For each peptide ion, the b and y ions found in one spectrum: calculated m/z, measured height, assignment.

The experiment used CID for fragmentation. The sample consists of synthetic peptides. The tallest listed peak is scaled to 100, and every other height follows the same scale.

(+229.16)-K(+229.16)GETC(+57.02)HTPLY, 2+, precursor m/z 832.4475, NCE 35
295.165	1	y2
392.218	11	y3
493.266	4	y4
517.789	7	b5^2
539.237	1	y9^2
586.318	46	b6^2
587.428	9	b1
630.325	4	y5
636.842	100	b7^2
644.450	4	b2
685.369	9	b8^2
741.911	91	b9^2
773.492	14	b3
790.355	4	y6
874.540	5	b4
891.403	4	y7
1034.570	7	b5
1077.467	2	y9
1171.629	14	b6
1272.677	31	b7

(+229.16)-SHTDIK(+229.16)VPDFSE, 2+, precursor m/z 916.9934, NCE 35
317.202	3	b1
454.261	4	b2
555.309	3	b3
570.843	32	b6^2
594.241	9	y5
620.377	30	b7^2
668.903	33	b8^2
670.336	43	b4
690.366	1	y10^2
693.309	5	y6
726.417	100	b9^2
758.896	2	y11^2
783.420	9	b5
799.951	12	b10^2
843.467	17	b11^2
1050.567	9	y7
1140.678	11	b6
1163.651	30	y8
1239.746	19	b7
1278.678	5	y9
1379.726	6	y10
1516.785	3	y11

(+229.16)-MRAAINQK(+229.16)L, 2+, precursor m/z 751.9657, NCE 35
361.211	3	b1
366.234	30	y4^2
489.360	14	y2
507.789	1	b7^2
517.312	11	b2
571.864	6	y8^2
588.349	9	b3
617.418	8	y3
659.386	7	b4
686.418	100	b8^2
731.461	40	y4
772.470	9	b5
844.545	7	y5
886.513	8	b6
915.582	10	y6
986.620	27	y7
1014.572	10	b7
1142.721	3	y8

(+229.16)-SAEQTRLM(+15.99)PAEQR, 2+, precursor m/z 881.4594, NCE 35
303.178	100	y2
388.239	5	b2
517.282	37	b3
600.310	37	y5
623.322	16	y10^2
645.341	11	b4
730.374	11	b11^2
746.388	5	b5
747.345	11	y6
794.404	21	b12^2
860.429	42	y7
902.489	21	b6
1015.573	16	b7
1016.531	5	y8
1162.609	21	b8
1245.637	11	y10
1459.741	63	b11
1587.800	16	b12